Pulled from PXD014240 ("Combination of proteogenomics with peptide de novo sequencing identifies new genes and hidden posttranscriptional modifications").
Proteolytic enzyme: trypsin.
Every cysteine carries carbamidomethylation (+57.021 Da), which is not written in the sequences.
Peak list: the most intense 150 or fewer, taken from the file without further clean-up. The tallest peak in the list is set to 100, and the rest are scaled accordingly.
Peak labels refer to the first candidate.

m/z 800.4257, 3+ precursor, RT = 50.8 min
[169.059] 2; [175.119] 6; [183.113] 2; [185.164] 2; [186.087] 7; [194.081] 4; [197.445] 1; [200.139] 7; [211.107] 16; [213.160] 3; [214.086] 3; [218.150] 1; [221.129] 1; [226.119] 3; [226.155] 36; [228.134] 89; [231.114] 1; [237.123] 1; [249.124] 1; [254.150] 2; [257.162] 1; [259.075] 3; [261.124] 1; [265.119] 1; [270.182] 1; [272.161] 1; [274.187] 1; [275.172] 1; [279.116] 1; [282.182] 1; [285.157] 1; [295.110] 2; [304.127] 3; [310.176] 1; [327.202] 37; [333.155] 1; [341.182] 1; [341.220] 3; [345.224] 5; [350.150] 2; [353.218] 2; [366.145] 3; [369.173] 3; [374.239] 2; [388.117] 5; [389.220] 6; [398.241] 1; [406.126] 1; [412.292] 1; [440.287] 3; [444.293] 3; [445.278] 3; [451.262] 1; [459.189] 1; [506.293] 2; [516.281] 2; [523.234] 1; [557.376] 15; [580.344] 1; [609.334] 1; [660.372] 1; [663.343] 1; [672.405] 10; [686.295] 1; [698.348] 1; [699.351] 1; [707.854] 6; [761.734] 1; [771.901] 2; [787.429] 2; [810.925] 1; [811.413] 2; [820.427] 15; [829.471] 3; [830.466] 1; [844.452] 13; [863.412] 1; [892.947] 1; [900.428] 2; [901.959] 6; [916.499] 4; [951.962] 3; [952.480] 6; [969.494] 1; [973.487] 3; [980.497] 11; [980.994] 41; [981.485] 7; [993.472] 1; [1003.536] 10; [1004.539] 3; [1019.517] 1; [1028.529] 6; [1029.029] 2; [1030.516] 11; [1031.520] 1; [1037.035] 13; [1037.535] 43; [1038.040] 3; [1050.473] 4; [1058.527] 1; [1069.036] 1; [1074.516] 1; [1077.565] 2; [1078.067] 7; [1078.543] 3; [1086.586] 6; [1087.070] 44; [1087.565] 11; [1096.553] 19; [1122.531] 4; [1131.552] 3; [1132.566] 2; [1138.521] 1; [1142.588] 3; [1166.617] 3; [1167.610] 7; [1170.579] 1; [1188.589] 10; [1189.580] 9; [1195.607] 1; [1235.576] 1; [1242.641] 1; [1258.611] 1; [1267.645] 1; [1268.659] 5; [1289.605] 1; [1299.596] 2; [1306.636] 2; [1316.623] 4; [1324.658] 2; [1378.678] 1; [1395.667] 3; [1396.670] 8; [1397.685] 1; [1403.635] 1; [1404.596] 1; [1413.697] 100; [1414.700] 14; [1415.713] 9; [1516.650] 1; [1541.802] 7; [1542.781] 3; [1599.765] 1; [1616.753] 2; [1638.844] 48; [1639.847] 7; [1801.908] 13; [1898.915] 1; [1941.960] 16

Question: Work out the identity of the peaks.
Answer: 175.119 = y1 +R | 274.187 = y2 +V | 345.224 = y3 +A | 444.293 = y4 +V | 557.376 = y5 +I | 672.405 = y6 +D | 787.429 = y7 +D | 844.452 = y8 +G | 973.487 = y9 +E | 1030.516 = y10 +G | 1188.589 = y12 +GT | 1413.697 = y14 +PQ | 1541.802 = y15 +K | 1638.844 = y16 +P | 1801.908 = y17 +Y | 980.497 = y19²⁺ +GT | 1037.035 = y20²⁺ +L | 228.134 = b2 +VQ | 327.202 = b3 +V | 440.287 = b4 +L | 257.162 = y2-NH3 | 1170.579 = y12-H2O | 1396.670 = y14-NH3 | 698.348 = y14-H2O²⁺ | 810.925 = y16-H2O²⁺ | 811.413 = y16-NH3²⁺ | 892.947 = y17-NH3²⁺ | 1941.960 = y19-H2O | 1028.529 = y20-NH3²⁺ | 1077.565 = y21-H2O²⁺ | 211.107 = b2-NH3 | 310.176 = b3-NH3 | 580.344 = b6-H2O | 1019.517 = b20-NH3²⁺ | 200.139 = a2 | 412.292 = a4 | 185.164 = int. VL-CO | 186.087 = int. QG | 213.160 = int. VL | 226.119 = int. PQ | 226.155 = int. PK | 237.123 = int. TY-CO | 254.150 = int. LGT-H2O | 261.124 = int. YP | 265.119 = int. TY | 270.182 = int. VLG | 272.161 = int. LGT | 341.220 = int. QVL | 389.220 = int. YPK | 398.241 = int. QVLG | 609.334 = int. PKPQGT | 1029.029 = y20-NH3²⁺ iso1 | 1031.520 = y10 iso1 | 1397.685 = y14-NH3 iso1 | 1414.700 = y14 iso1 | 1415.713 = y14 iso2 | 1639.847 = y16 iso1

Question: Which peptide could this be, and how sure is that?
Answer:
1. VQVLGTYPKPQGTGEGDDIVAVR (99%)
Probably co-isolated: EM(+15.99)EVPVTIYSSDSK, charge 2, m/z 800.87; its peaks: 406.126 = b3 | 523.234 = y5 | 686.295 = y6 | 900.428 = y8 | 1096.553 = y10 | 1324.658 = y12